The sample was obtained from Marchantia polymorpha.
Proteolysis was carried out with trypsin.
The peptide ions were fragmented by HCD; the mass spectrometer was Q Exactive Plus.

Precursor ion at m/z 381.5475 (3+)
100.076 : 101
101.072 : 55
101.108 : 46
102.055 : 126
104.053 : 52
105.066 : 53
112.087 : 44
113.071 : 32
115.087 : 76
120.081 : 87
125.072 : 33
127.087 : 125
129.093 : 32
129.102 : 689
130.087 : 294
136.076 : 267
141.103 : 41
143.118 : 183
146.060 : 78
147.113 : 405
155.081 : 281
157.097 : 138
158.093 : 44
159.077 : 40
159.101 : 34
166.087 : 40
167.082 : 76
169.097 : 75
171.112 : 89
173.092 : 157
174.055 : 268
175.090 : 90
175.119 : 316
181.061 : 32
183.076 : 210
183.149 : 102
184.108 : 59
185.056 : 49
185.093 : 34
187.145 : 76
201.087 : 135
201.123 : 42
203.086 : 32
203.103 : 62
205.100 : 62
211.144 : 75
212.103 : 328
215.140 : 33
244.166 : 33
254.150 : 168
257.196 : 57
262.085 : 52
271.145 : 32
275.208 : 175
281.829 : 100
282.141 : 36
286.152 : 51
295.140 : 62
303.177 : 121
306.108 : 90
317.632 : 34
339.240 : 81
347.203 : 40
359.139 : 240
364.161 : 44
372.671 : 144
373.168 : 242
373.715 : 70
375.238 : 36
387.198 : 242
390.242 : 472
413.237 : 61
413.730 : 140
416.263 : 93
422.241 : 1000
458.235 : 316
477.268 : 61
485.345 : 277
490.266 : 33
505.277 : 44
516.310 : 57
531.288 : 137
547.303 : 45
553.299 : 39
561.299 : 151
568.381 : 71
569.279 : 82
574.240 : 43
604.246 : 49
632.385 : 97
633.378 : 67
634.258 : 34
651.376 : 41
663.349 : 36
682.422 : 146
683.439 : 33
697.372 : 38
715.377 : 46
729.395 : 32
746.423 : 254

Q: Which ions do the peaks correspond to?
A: 147.11 (y1) | 275.21 (y2) | 485.35 (y4) | 632.39 (y5) | 746.42 (y6) | 373.72 (y6^2) | 422.24 (y7^2) | 281.83 (y7^3) | 201.09 (b2) | 129.10 (y1-H2O) | 130.09 (y1-NH3) | 257.20 (y2-H2O) | 568.38 (y5-CH4SO) | 682.42 (y6-CH4SO) | 729.40 (y6-NH3) | 390.24 (y7-CH4SO^2) | 413.73 (y7-NH3^2) | 183.08 (b2-H2O) | 102.06 (a1) | 173.09 (a2) | 339.24 (internal PIK) | 359.14 (internal PNM[Oxidation]) | 569.28 (internal PNM[Oxidation]PI) | 697.37 (internal PNM[Oxidation]PIK) | 101.11 (Imm-K) | 104.05 (Imm-M)

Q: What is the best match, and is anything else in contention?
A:
1. EAVPNM[Oxidation]PIKK (99%)